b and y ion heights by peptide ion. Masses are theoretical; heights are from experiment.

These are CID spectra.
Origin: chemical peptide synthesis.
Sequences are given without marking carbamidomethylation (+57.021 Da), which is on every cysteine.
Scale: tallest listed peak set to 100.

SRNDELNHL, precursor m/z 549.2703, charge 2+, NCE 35
    [244.1404, 1] = b2
    [269.1608, 11] = y2
    [301.6301, 1] = b5²⁺
    [313.1689, 1] = y5²⁺
    [358.1721, 1] = b6²⁺
    [358.1833, 1] = b3
    [383.2037, 5] = y3
    [415.1936, 1] = b7²⁺
    [427.7038, 4] = y7²⁺
    [473.2103, 18] = b4
    [483.7230, 100] = b8²⁺
    [496.2878, 6] = y4
    [602.2529, 12] = b5
    [625.3304, 7] = y5
    [715.3369, 10] = b6
    [740.3574, 1] = y6
    [829.3799, 43] = b7
    [854.4003, 4] = y7
    [966.4388, 3] = b8

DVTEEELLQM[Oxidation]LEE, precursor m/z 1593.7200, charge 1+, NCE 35
    [445.1929, 1] = b4
    [537.2225, 1] = y4
    [574.2355, 1] = b5
    [665.2811, 11] = y5
    [703.2781, 4] = b6
    [778.3651, 11] = y6
    [816.3622, 19] = b7
    [891.4492, 7] = y7
    [929.4462, 41] = b8
    [1020.4918, 3] = y8
    [1057.5048, 22] = b9
    [1149.5344, 3] = y9
    [1204.5402, 100] = b10
    [1278.5770, 2] = y10
    [1317.6243, 84] = b11
    [1379.6246, 4] = y11
    [1446.6669, 89] = b12
    [1478.6931, 1] = y12

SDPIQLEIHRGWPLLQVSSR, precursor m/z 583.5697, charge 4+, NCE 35
    [175.0951, 2] = y3²⁺
    [175.1190, 2] = y1
    [203.0663, 3] = b2
    [224.6293, 4] = y4²⁺
    [262.1510, 3] = y2
    [288.6586, 6] = y5²⁺
    [300.1190, 1] = b3
    [345.2007, 4] = y6²⁺
    [349.1830, 36] = y3
    [397.2156, 1] = b10³⁺
    [413.2031, 1] = b4
    [416.2228, 1] = b11³⁺
    [448.2514, 52] = y4
    [450.2691, 3] = y8²⁺
    [478.2492, 2] = b12³⁺
    [479.2687, 1] = y12³⁺
    [510.6002, 8] = b13³⁺
    [516.9634, 2] = y13³⁺
    [517.2693, 2] = b9²⁺
    [541.2617, 5] = b5
    [543.3087, 3] = y9²⁺
    [548.2949, 13] = b14³⁺
    [571.8195, 9] = y10²⁺
    [576.3100, 33] = y5
    [595.3198, 2] = b10²⁺
    [597.6723, 1] = y15³⁺
    [623.8306, 2] = b11²⁺
    [640.3585, 3] = y16³⁺
    [654.3457, 2] = b6
    [678.0532, 2] = y17³⁺
    [689.3940, 6] = y6
    [690.7092, 8] = b18³⁺
    [716.8702, 11] = b12²⁺
    [719.7199, 1] = b19³⁺
    [765.3966, 4] = b13²⁺
    [774.9415, 1] = y13²⁺
    [783.3883, 2] = b7
    [802.4781, 1] = y7
    [821.9387, 100] = b14²⁺
    [839.4628, 1] = y14²⁺
    [896.4724, 1] = b8
    [899.5309, 1] = y8
    [960.0341, 1] = y16²⁺
    [1016.5762, 1] = y17²⁺
    [1033.5312, 1] = b9
    [1035.5602, 1] = b18²⁺
    [1065.1025, 1] = y18²⁺
    [1085.6102, 1] = y9
    [1122.6160, 1] = y19²⁺
    [1432.7332, 1] = b12

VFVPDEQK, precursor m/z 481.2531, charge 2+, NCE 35
    [147.1128, 1] = y1
    [247.1441, 58] = b2
    [275.1714, 1] = y2
    [308.6505, 1] = y5²⁺
    [346.2125, 42] = b3
    [358.1847, 8] = y6²⁺
    [404.2140, 1] = y3
    [431.7189, 1] = y7²⁺
    [443.2653, 1] = b4
    [519.2409, 1] = y4
    [558.2922, 1] = b5
    [616.2937, 100] = y5
    [687.3348, 1] = b6
    [715.3621, 66] = y6
    [815.3934, 1] = b7
    [862.4305, 3] = y7

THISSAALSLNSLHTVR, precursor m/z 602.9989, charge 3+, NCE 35
    [175.1190, 2] = y1
    [220.1186, 1] = b4²⁺
    [239.1139, 37] = b2
    [256.6506, 4] = y4²⁺
    [274.1874, 5] = y2
    [299.1532, 2] = b6²⁺
    [313.1927, 2] = y5²⁺
    [352.1979, 27] = b3
    [356.7086, 3] = y6²⁺
    [375.2350, 13] = y3
    [391.2138, 3] = b8²⁺
    [413.7301, 11] = y7²⁺
    [434.7298, 3] = b9²⁺
    [439.2299, 9] = b4
    [470.2722, 10] = y8²⁺
    [491.2718, 5] = b10²⁺
    [512.2939, 15] = y4
    [513.7881, 16] = y9²⁺
    [526.2620, 5] = b5
    [548.2933, 5] = b11²⁺
    [570.3302, 12] = y10²⁺
    [591.8093, 17] = b12²⁺
    [597.2991, 18] = b6
    [625.3780, 9] = y5
    [641.3673, 12] = y12²⁺
    [648.3513, 1] = b13²⁺
    [668.3362, 7] = b7
    [684.8834, 19] = y13²⁺
    [712.4100, 9] = y6
    [716.8808, 4] = b14²⁺
    [728.3994, 85] = y14²⁺
    [767.4046, 8] = b15²⁺
    [781.4203, 20] = b8
    [784.9414, 100] = y15²⁺
    [816.9388, 3] = b16²⁺
    [826.4530, 16] = y7
    [853.4708, 5] = y16²⁺
    [868.4523, 10] = b9
    [939.5370, 7] = y8
    [981.5364, 1] = b10
    [1026.5691, 11] = y9
    [1095.5793, 1] = b11
    [1139.6531, 4] = y10
    [1182.6113, 2] = b12
    [1295.6954, 1] = b13

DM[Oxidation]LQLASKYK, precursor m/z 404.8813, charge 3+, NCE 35
    [147.1128, 3] = y1
    [263.0696, 21] = b2
    [263.1552, 21] = y4²⁺
    [298.6738, 7] = y5²⁺
    [310.1761, 3] = y2
    [355.2158, 12] = y6²⁺
    [376.1537, 6] = b3
    [419.2451, 17] = y7²⁺
    [438.2711, 1] = y3
    [452.2339, 1] = b8²⁺
    [475.7871, 100] = y8²⁺
    [504.2122, 7] = b4
    [525.3031, 19] = y4
    [533.7655, 2] = b9²⁺
    [549.3048, 6] = y9²⁺
    [596.3402, 8] = y5
    [617.2963, 8] = b5
    [688.3334, 1] = b6
    [709.4243, 7] = y6
    [775.3655, 1] = b7
    [837.4828, 1] = y7
    [903.4604, 1] = b8

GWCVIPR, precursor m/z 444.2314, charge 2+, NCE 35
    [175.1190, 3] = y1
    [244.1080, 54] = b2
    [272.1717, 60] = y2
    [322.6811, 56] = y5²⁺
    [385.2558, 42] = y3
    [404.1387, 61] = b3
    [415.7207, 2] = y6²⁺
    [484.3242, 87] = y4
    [503.2071, 24] = b4
    [616.2912, 40] = b5
    [644.3549, 100] = y5
    [713.3439, 2] = b6